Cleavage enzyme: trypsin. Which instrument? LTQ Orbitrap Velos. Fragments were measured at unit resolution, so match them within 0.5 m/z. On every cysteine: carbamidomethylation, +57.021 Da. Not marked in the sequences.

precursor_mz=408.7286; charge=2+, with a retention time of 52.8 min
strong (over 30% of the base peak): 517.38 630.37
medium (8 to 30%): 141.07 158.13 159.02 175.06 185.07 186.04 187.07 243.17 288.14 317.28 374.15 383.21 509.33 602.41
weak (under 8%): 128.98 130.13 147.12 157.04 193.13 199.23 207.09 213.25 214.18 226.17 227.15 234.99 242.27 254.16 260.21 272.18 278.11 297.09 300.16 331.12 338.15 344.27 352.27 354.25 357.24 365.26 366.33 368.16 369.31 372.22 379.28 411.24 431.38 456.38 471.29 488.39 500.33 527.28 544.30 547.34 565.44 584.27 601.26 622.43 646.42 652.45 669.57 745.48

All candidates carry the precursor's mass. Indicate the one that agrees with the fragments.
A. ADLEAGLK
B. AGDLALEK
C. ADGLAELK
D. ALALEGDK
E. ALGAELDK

Candidate A: ADLEAGLK.

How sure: 99%
Fragment matches: 147.12 [y1], 159.02 [a2], 187.07 [b2], 243.17 [y2-NH3], 260.21 [y2], 272.18 [a3], 300.16 [b3], 317.28 [y3], 411.24 [b4-H2O], 517.38 [y5], 630.37 [y6], 652.45 [b7-H2O], 745.48 [y7]